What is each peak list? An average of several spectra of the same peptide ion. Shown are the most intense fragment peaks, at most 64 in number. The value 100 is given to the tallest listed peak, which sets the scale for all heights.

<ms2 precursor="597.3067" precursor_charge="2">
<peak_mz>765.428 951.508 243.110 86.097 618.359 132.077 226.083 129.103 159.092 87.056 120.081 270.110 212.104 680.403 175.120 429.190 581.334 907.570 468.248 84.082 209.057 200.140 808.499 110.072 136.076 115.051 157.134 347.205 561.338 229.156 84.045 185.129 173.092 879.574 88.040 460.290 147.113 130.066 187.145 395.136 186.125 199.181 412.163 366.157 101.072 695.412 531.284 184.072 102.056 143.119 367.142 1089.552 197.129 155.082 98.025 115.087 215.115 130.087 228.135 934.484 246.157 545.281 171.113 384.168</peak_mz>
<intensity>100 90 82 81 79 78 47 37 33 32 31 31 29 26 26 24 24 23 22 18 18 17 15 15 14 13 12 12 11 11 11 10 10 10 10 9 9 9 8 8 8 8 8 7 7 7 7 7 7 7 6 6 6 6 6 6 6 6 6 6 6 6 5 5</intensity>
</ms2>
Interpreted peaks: 84.05 -> imm Q-NH3; 86.10 -> imm L/I; 87.06 -> a1; 101.07 -> imm Q; 120.08 -> imm F; 155.08 -> int(TA-H2O); 159.09 -> imm W; 173.09 -> int(TA); 175.12 -> y1; 215.12 -> a2; 226.08 -> b2-NH3; 243.11 -> b2; 246.16 -> y2; 347.21 -> y3; 412.16 -> b3-NH3; 429.19 -> b3; 460.29 -> y4; 531.28 -> y9-H2O 2+; 561.34 -> y5; 618.36 -> y6; 765.43 -> y7; 934.48 -> y8-NH3; 951.51 -> y8
Proposed sequence: NQWFGTITAR
Certainty: high, 99%
Modifications: none | Elemental formula: C54H80N16O15 | Calculated monoisotopic mass: 1192.5989 Da | Bonds covered: 8 of 9 | Organism: Escherichia coli | Stretches of unproven order: N1-Q2

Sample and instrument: Species sampled: Escherichia coli. The experiment used HCD for fragmentation.